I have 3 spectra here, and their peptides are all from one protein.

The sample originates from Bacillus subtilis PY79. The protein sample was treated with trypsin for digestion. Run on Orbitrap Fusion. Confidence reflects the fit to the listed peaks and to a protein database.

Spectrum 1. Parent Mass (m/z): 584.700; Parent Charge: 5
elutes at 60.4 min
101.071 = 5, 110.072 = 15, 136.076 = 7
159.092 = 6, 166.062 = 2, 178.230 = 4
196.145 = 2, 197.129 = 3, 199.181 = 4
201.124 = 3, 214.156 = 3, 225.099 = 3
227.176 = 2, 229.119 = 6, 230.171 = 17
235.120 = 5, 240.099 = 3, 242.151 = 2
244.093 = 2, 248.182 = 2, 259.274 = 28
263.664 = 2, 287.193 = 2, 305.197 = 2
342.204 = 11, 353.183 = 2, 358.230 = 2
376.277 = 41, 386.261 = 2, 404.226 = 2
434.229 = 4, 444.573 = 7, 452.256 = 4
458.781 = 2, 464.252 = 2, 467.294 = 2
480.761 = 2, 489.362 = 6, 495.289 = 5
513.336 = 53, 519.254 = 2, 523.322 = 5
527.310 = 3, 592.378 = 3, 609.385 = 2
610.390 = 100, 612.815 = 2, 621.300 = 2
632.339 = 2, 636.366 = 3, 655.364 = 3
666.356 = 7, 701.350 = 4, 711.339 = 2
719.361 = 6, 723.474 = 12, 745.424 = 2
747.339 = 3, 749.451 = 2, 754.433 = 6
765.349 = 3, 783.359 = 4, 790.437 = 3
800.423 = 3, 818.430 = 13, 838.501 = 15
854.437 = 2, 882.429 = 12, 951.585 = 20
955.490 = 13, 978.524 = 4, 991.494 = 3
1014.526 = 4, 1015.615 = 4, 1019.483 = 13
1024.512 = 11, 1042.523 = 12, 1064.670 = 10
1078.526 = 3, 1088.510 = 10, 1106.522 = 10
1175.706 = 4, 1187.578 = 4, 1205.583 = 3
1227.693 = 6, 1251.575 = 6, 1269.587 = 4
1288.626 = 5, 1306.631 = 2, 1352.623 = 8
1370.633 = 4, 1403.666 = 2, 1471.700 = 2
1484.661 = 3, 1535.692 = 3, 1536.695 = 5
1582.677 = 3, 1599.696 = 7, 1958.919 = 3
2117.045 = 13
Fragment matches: 101.071 immonium Q | 110.072 immonium H | 136.076 immonium Y | 199.181 int IL-CO | 201.124 int TV | 214.156 int QI-CO | 225.099 int HS | 227.176 int IL | 229.119 int LD | 230.171 tag ion | 235.120 int PH | 242.151 int QI | 244.093 int DQ | 287.193 b1 | 342.204 int ILD | 376.277 y1 | 434.229 b2 | 467.294 y6-H2O²⁺ | 513.336 y2 | 592.378 y3-H2O | 610.390 y3 | 719.361 b5-CH4SO | 723.474 y4 | 765.349 b5-H2O | 783.359 b5 | 818.430 b6-CH4SO | 838.501 y5 | 854.437 a6 | 882.429 b6 | 951.585 y6 | 955.490 b7-CH4SO | 991.494 a7 | 1019.483 b7 | 1042.523 b8-CH4SO | 1064.670 y7 | 1078.526 a8 | 1088.510 b8-H2O | 1106.522 b8 | 1175.706 y8-NH3 | 1205.583 b9-CH4SO | 1251.575 b9-H2O | 1269.587 b9 | 1306.631 b10-CH4SO | 1352.623 b10-H2O | 1370.633 b10 | 1582.677 b12-NH3 | 1599.696 b12
Candidate: (+229.16)-GM(+15.99)M(+15.99)TTVHSYTNDQQILDLPHK(+229.16)
Certainty: 99%

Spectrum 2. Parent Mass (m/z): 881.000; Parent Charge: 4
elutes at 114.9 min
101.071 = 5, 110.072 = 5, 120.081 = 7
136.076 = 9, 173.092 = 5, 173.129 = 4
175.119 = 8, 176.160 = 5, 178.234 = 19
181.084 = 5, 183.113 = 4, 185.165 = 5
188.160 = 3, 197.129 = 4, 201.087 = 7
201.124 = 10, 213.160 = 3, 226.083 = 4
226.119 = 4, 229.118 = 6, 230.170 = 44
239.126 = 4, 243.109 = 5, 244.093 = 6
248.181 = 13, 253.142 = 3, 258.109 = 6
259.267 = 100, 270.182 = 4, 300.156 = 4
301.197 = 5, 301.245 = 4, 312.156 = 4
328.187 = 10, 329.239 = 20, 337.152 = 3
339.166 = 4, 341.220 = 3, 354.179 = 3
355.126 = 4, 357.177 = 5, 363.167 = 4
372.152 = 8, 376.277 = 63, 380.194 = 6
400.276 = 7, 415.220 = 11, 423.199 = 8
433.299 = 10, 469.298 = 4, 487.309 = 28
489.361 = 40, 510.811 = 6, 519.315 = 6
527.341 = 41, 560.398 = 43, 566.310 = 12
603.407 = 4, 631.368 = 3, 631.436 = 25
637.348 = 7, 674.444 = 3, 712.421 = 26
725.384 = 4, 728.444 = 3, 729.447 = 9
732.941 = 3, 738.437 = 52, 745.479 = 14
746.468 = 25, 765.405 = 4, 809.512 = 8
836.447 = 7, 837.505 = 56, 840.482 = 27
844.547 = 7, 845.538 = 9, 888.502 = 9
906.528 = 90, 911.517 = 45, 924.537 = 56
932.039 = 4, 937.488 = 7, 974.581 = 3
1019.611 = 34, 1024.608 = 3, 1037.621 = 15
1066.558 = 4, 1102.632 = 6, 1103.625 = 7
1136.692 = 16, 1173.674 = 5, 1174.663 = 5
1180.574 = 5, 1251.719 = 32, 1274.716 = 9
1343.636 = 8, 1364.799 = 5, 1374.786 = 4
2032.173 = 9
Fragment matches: 101.071 immonium Q | 173.092 int TA | 173.129 int SL-CO | 183.113 int SL-H2O | 185.165 int LV-CO | 201.087 int AE | 201.124 int SL | 213.160 int LV | 229.118 int DL | 230.170 tag ion | 243.109 int NQ | 258.109 int QE | 300.156 int VAE | 301.245 a1 | 328.187 int LVD | 329.239 b1 | 339.166 int ELN-H2O | 357.177 int ELN | 372.152 int NQE | 376.277 y1 | 415.220 int SLVD | 489.361 y2 | 527.341 b3 | 560.398 y3 | 631.436 y4 | 738.437 b5 | 745.479 y5 | 809.512 a6 | 837.505 b6 | 844.547 y6 | 906.528 b7-H2O | 924.537 b7 | 1019.611 b8-H2O | 1037.621 b8 | 1102.632 y8 | 1136.692 b9 | 1173.674 y9 | 1251.719 b10 | 1274.716 y10 | 1364.799 b11
Candidate: (+229.16)-VPTPNVSLVDLVAELNQEVTAEEVNAALK(+229.16)
Certainty: 90%

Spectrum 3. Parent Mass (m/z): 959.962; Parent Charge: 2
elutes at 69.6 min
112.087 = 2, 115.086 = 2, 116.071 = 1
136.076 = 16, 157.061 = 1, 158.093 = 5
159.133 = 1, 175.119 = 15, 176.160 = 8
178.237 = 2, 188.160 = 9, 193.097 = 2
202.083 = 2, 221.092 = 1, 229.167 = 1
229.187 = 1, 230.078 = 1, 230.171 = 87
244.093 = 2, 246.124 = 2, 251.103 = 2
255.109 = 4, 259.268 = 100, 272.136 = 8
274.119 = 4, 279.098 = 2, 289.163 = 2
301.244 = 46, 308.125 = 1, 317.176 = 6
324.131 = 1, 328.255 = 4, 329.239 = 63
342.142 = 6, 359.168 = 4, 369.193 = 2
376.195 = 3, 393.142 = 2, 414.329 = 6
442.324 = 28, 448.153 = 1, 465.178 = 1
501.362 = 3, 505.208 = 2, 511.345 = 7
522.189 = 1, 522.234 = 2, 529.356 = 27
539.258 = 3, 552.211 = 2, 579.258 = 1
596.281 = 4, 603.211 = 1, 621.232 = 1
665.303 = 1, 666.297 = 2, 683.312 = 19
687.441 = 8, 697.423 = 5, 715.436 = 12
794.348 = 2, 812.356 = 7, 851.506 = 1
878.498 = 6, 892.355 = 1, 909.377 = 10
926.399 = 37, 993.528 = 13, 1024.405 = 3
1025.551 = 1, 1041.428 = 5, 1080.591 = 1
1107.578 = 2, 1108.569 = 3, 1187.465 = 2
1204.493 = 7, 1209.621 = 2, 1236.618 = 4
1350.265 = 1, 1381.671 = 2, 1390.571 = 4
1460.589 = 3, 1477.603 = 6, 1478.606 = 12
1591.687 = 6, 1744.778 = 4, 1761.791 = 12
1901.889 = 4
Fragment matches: 112.087 immonium R-NH3 | 136.076 immonium Y | 158.093 y1-NH3 | 175.119 y1 | 193.097 int GY-CO | 202.083 int SN | 221.092 int GY | 230.078 int DN | 230.171 tag ion | 244.093 int NE | 246.124 int SW-CO | 251.103 int YS | 272.136 y2-NH3 | 274.119 int SW | 279.098 int YD | 289.163 y2 | 301.244 a1 | 308.125 int SGY | 329.239 b1 | 359.168 y3-NH3 | 376.195 y3 | 393.142 int YDN | 414.329 a2 | 442.324 b2 | 465.178 int WYD | 501.362 a3 | 511.345 b3-H2O | 522.234 y4-NH3 | 529.356 b3 | 539.258 y4 | 552.211 int SWYD | 579.258 y5-NH3 | 596.281 y5 | 665.303 y6-H2O | 683.312 y6 | 687.441 a4 | 697.423 b4-H2O | 715.436 b4 | 794.348 y7-H2O | 812.356 y7 | 878.498 b5 | 909.377 y8-NH3 | 926.399 y8 | 993.528 b6 | 1024.405 y9-NH3 | 1041.428 y9 | 1107.578 b7 | 1187.465 y10-NH3 | 1204.493 y10 | 1236.618 b8 | 1390.571 y11 | 1460.589 y12-NH3 | 1477.603 y12
Candidate: (+229.16)-VISWYDNESGYSNR
Certainty: 99%

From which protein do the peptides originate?
Glyceraldehyde-3-phosphate dehydrogenase 1 (gapA, P09124).

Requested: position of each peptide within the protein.
GMMTTVHSYTNDQQILDLPHK (173-193), VPTPNVSLVDLVAELNQEVTAEEVNAALK (234-262), VISWYDNESGYSNR (309-322).

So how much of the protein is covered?
Residues covered: 64; residues in the protein: 335; coverage: 19%.